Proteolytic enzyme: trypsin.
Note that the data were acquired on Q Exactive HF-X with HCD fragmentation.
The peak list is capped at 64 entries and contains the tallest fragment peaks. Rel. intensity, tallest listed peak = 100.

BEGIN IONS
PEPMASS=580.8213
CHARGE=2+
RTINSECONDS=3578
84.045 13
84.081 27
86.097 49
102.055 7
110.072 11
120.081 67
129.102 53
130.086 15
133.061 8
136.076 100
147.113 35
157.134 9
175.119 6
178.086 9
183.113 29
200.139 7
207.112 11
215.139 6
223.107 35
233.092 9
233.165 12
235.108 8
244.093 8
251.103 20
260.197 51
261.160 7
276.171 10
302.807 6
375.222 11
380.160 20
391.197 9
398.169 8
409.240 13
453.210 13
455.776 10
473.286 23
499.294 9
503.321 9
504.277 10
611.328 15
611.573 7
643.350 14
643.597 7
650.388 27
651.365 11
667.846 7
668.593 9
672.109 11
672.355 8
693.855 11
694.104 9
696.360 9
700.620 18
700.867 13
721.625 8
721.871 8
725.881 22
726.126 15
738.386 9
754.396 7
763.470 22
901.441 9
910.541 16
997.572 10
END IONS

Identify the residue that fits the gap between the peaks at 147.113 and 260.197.
Measured gap 113.084 versus residue mass 113.084: a match to leucine or isoleucine (L/I).

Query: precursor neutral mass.
Subtract 1.00728 from the m/z and multiply the result by 2: 1159.628 Da.

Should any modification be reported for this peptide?
No, none to report.

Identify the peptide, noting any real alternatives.
YSFLFKDLK
Assignment confidence: 0.99

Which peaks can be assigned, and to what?
imm K-NH3 84.081, imm L/I 86.097, imm F 120.081, y1-H2O 129.102, y1-NH3 130.086, imm Y 136.076, y1 147.113, internal SF-CO 207.112, a2 223.107, b2-H2O 233.092, internal FL-CO 233.165, internal SF 235.108, b2 251.103, y2 260.197, internal FL 261.160, internal FK 276.171, y3 375.222, b3-H2O 380.160, internal FKD 391.197, b3 398.169, y7(2+) 455.776, y8(2+) 499.294, y4 503.321, y5 650.388, y6 763.470, b7 901.441, y7 910.541, y8 997.572

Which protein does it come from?
C3H1-type domain-containing protein (Zc3h7a, Q3UBH9), residues 962 to 970.

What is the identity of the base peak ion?
The ion imm Y accounts for m/z 136.076: the immonium ion of tyrosine.